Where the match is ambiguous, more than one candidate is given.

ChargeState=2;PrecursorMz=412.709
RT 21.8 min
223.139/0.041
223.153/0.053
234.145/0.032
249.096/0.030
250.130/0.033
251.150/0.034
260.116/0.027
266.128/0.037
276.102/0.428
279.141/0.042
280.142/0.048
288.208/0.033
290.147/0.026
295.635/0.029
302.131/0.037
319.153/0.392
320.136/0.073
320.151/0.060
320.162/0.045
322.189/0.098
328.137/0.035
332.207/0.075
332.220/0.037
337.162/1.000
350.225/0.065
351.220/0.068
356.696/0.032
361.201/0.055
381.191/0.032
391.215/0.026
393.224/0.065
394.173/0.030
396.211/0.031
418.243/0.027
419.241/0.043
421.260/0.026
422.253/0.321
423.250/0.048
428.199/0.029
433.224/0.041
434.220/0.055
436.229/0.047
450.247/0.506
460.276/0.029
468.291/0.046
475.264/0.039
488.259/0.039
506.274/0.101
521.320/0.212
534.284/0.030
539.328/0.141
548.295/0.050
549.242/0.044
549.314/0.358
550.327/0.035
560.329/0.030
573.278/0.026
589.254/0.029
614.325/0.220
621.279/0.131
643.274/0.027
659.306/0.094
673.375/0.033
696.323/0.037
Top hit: AQHIVPC[Carbamidomethyl] [possible]
Ion assignments: y(2) = 276.102 | y(4) = 488.259 | b(3) = 337.162 | b(4) = 450.247 | b(5) = 549.314 | b(3)-H2O = 319.153 | b(3)-NH3 = 320.136 | b(4)-NH3 = 433.224 | a(4) = 422.253 | a(5) = 521.320 | internal-HI = 251.150 | internal-QH = 266.128

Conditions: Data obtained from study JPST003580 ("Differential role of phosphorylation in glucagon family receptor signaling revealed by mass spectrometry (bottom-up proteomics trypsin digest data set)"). organism=Homo sapiens. Sample details: strain: FreeStyle 293-F; material: cells; treatment: glucagon (1-29); dose: 1 µM; time: 10 min. The peptides result from digestion with trypsin.